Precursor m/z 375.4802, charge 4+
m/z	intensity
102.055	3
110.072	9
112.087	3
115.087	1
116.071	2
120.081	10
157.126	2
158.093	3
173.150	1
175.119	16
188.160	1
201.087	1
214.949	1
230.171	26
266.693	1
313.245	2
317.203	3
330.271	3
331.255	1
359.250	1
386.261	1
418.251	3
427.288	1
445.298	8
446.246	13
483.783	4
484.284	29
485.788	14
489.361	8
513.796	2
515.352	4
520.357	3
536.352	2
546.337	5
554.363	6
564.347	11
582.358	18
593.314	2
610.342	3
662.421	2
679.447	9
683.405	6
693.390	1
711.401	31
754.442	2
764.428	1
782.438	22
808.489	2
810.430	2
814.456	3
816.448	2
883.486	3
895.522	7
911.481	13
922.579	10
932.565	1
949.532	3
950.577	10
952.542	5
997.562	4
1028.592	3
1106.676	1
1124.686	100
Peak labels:
mz,ion
102.055,E immonium
110.072,H immonium
230.171,intact tag
330.271,a1
359.250,y1-NH3
427.288,b2-H2O
445.298,b2
489.361,y2
554.363,a3
564.347,b3-H2O
582.358,b3
683.405,a4
693.390,b4-H2O
711.401,b4
754.442,a5
764.428,b5-H2O
782.438,b5
883.486,a6
911.481,b6
Putative IDs: {"K(tmt)SHEAEVLK(tmt)": "90%"}
Modifications: a TMT 6/10/11-plex tag on K1 and a TMT 6/10/11-plex tag on K9
Share of listed intensity explained: 37%
Cleavages seen: 6 of 8
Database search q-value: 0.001
Protein match: Stathmin (STMN1, P16949)
Residues: 62-70
Organism: Homo sapiens

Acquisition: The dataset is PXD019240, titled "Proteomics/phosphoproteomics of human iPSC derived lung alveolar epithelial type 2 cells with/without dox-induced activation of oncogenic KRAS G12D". Species of origin: Homo sapiens. The protease here was trypsin. The experiment used Q Exactive HF-X as its mass spectrometer. Multiply charged fragments may be listed at their singly charged m/z, since the data were charge-deconvoluted.